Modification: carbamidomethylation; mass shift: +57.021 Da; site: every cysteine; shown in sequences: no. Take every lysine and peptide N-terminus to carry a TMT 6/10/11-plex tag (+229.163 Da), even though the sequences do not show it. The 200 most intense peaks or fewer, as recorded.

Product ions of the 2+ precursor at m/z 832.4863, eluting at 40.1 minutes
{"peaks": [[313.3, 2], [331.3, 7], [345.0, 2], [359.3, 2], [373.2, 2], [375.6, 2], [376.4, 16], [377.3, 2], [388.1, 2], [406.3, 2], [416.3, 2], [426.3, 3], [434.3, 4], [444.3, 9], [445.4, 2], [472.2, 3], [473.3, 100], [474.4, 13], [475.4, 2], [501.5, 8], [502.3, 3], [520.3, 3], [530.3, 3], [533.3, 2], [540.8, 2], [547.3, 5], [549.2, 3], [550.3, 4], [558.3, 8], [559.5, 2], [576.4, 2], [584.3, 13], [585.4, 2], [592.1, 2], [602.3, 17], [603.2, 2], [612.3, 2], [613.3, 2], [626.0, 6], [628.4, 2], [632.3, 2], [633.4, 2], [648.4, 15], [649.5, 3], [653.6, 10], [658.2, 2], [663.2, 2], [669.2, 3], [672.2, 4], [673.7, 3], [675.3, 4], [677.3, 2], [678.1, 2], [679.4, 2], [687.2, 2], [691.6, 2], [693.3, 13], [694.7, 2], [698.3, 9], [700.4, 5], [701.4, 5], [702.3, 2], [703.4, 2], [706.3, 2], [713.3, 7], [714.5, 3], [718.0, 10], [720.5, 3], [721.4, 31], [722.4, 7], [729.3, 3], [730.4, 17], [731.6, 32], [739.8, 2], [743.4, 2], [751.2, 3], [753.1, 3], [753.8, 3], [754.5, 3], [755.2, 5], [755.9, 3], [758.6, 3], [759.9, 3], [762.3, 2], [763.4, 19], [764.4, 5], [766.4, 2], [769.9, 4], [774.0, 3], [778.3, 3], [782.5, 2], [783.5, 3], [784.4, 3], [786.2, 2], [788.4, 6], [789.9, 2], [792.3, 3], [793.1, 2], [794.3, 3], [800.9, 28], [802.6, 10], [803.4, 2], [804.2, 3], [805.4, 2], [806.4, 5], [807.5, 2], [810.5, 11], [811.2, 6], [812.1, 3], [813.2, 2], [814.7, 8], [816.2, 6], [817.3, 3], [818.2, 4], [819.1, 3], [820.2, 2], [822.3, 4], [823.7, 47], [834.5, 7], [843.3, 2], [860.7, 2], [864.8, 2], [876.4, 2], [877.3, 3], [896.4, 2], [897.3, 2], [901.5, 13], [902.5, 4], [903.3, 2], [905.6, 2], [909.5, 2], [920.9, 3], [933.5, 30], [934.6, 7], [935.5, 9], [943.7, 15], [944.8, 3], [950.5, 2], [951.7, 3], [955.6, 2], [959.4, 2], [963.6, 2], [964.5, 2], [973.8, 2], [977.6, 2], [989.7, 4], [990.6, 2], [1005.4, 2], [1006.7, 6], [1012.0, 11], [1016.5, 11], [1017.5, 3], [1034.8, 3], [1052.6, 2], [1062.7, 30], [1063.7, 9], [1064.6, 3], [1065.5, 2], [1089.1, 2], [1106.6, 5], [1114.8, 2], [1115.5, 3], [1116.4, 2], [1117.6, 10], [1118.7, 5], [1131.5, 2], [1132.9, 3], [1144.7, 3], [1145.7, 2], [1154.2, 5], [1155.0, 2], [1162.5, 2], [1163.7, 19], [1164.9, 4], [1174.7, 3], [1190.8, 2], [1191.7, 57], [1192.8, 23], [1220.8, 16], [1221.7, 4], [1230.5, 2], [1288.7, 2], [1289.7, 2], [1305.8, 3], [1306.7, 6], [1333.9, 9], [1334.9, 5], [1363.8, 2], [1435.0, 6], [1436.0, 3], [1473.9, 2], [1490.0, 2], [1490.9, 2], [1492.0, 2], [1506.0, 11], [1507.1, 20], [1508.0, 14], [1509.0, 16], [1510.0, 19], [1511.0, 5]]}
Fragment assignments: 376.4: y1 +K, 602.3: y3 +EP, 731.6: y4 +E, 943.7: y6 +LV, 1106.6: y7 +Y, 1163.7: y8 +G, 1220.8: y9 +G, 1333.9: y10 +L, 331.3: b1 +T, 444.3: b2 +L, 501.5: b3 +G, 558.3: b4 +G, 721.4: b5 +Y, 933.5: b7 +LV, 1062.7: b8 +E, 1191.7: b9 +E, 1288.7: b10 +P, 584.3: y3-H2O, 426.3: b2-H2O, 473.3: y2 or a3, 823.7: p-H2O^2+, 377.3: y1 13C, 445.4: b2 13C, 502.3: b3 13C, 559.5: b4 13C, 603.2: y3 13C, 722.4: b5 13C, 934.6: b7 13C, 944.8: y6 13C, 1063.7: b8 13C, 1192.8: b9 13C, 1221.7: y9 13C, 1289.7: b10 13C, 1334.9: y10 13C
Best hit: TLGGYLVEEPK [almost certain]
Modified residues: only the fixed ones | Calculated monoisotopic mass: 1662.9598 Da | Precursor error: -1.1 ppm | Organism: Homo sapiens | Neutral mass: 1662.958 Da | Order not shown by the fragments: L6-V7

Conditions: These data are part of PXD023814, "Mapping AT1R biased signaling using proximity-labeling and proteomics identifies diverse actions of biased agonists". The sample is from Homo sapiens. Conditions of this sample: material: cells (streptavidin-enriched proximity-labeled proteins); genotype: doxycycline-inducible AT1R-APEX overexpression; extract: biotin-streptavidin enrichment; method: TMT multiplexed labeling, Orbitrap. The digest was prepared with trypsin. The technique used to fragment the peptides was CID. Fragments were measured at unit resolution, so match them within 0.5 m/z.